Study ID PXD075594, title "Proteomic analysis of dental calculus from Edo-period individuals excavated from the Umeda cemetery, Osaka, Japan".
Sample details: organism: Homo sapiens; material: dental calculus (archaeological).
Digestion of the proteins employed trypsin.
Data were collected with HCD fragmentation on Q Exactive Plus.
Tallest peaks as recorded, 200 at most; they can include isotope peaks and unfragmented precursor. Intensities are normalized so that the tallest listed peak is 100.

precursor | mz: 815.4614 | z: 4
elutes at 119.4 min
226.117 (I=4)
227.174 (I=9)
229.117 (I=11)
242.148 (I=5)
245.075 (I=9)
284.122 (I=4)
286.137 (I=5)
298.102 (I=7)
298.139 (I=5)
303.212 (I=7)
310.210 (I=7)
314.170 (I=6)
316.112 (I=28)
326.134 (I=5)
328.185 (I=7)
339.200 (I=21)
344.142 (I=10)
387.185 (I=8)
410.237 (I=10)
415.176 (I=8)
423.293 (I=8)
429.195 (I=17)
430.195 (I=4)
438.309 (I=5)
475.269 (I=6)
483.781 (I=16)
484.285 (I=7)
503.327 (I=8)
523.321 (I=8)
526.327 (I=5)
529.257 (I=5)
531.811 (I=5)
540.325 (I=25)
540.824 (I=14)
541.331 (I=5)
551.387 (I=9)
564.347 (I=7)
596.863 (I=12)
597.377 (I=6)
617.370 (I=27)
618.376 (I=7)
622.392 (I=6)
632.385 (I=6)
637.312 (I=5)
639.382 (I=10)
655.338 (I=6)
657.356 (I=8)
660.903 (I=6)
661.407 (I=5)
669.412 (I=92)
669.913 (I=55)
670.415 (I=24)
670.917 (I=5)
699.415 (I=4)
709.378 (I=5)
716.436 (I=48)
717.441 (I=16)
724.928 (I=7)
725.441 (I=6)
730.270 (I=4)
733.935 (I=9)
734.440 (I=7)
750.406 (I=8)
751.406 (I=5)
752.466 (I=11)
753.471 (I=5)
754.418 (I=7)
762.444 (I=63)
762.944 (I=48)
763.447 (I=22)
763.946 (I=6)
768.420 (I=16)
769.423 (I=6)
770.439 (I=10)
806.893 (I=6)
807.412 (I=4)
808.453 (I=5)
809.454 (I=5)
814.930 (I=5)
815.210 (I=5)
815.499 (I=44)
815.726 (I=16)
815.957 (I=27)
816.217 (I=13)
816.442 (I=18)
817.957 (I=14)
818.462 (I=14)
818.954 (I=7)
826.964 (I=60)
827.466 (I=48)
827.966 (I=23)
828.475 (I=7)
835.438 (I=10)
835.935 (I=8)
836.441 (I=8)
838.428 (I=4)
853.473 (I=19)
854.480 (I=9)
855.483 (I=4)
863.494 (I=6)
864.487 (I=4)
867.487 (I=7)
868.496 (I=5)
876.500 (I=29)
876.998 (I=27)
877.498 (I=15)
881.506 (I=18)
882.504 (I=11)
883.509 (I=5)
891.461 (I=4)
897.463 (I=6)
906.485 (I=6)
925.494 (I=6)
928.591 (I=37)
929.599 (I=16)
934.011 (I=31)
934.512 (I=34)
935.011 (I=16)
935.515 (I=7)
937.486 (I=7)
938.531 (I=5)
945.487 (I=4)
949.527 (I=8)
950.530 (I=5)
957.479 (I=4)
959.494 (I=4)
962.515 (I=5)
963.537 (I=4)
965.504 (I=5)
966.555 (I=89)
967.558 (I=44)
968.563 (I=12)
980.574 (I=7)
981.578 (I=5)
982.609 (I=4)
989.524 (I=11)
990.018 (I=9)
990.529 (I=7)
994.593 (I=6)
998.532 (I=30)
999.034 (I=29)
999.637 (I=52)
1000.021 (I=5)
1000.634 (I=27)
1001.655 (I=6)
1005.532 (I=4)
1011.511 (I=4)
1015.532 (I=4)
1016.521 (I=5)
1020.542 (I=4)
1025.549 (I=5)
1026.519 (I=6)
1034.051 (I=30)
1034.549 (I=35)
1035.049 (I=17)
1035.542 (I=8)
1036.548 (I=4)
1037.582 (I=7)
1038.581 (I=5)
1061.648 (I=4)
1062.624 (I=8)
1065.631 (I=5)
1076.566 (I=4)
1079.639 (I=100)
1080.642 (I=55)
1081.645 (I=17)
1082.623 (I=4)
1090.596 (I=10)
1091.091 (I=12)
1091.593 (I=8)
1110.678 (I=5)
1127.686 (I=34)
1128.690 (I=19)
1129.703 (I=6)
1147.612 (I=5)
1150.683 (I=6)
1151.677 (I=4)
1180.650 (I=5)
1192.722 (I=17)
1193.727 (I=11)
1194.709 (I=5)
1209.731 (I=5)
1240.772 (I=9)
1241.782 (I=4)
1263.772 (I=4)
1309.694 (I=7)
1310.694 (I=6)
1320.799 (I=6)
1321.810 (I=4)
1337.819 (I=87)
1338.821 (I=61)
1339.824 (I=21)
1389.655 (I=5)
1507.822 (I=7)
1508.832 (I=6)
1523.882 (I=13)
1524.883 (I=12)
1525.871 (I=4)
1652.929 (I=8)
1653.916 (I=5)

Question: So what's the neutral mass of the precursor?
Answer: 3257.816 Da, obtained as 4 × (m/z − 1.00728).

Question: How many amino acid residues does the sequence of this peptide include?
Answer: Residues: 30.

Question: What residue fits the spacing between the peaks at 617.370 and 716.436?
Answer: Gap 99.066: valine (V), residue mass 99.068.

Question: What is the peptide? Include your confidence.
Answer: VVESNKPVLIIAEDVEGEPLQALVVNSIRK
Estimated confidence: 99%

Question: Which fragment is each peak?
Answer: 227.174 LI internal, 229.117 VE internal, 242.148 LQ internal, 245.075 ED internal, 284.122 GEP internal, 286.137 VEG internal, 298.102 AED-H2O internal, 303.212 y2, 310.210 PVL internal, 314.170 IAE internal, 316.112 AED internal, 326.134 EDV-H2O internal, 328.185 b3, 339.200 PLQ internal, 344.142 EDV internal, 410.237 PLQA internal, 423.293 PVLI internal, 429.195 IAED internal, 430.195 IAED internal isotope, 475.269 b9-NH3²⁺, 483.781 b9²⁺, 484.285 b9²⁺ isotope, 503.327 y4, 523.321 PLQAL internal, 529.257 b5, 531.811 b10-NH3²⁺, 540.325 b10²⁺, 540.824 b10²⁺ isotope, 564.347 y10²⁺, 596.863 b11²⁺, 617.370 y5, 618.376 y5 isotope, 622.392 PLQALV internal, 632.385 b12²⁺, 657.356 b6, 660.903 y12-NH3²⁺, 661.407 y12-NH3²⁺ isotope, 669.412 y12²⁺, 669.913 y12²⁺ isotope, 670.415 y12²⁺ 2nd isotope, 670.917 y12²⁺ 3rd isotope, 699.415 y6-NH3, 716.436 y6, 717.441 y6 isotope, 724.928 y13-H2O²⁺, 733.935 y13²⁺, 734.440 y13²⁺ isotope, 762.444 y14²⁺, 762.944 y14²⁺ isotope, 763.447 y14²⁺ 2nd isotope, 763.946 y14²⁺ 3rd isotope, 817.957 y15-H2O²⁺, 818.462 y15-H2O²⁺ isotope, 826.964 y15²⁺, 827.466 y15²⁺ isotope, 827.966 y15²⁺ 2nd isotope, 828.475 y15²⁺ 3rd isotope, 853.473 b8, 854.480 b8 isotope, 855.483 b8 2nd isotope, 867.487 y16-H2O²⁺, 876.500 y16²⁺, 876.998 y16²⁺ isotope, 877.498 y16²⁺ 2nd isotope, 925.494 y17-NH3²⁺, 928.591 y8, 929.599 y8 isotope, 934.011 y17²⁺, 934.512 y17²⁺ isotope, 935.011 y17²⁺ 2nd isotope, 935.515 y17²⁺ 3rd isotope, 949.527 b9-NH3, 950.530 b9-NH3 isotope, 966.555 b9, 967.558 b9 isotope, 968.563 b9 2nd isotope, 989.524 y18-H2O²⁺, 990.018 y18-H2O²⁺ isotope, 998.532 y18²⁺, 999.034 y18²⁺ isotope, 1034.051 y19²⁺, 1034.549 y19²⁺ isotope, 1035.049 y19²⁺ 2nd isotope, 1035.542 y19²⁺ 3rd isotope, 1079.639 b10, 1080.642 b10 isotope, 1081.645 b10 2nd isotope, 1090.596 y20²⁺, 1091.091 y20²⁺ isotope, 1091.593 y20²⁺ 2nd isotope, 1127.686 y10, 1128.690 y10 isotope, 1129.703 y10 2nd isotope, 1192.722 b11, 1193.727 b11 isotope, 1240.772 y11, 1241.782 y11 isotope, 1263.772 b12, 1320.799 y12-NH3, 1321.810 y12-NH3 isotope, 1337.819 y12, 1338.821 y12 isotope, 1339.824 y12 2nd isotope, 1507.822 b14, 1508.832 b14 isotope, 1523.882 y14, 1524.883 y14 isotope, 1652.929 y15

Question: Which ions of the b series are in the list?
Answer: b3, b5, b6, b8, b9, b10, b11, b12 and b14.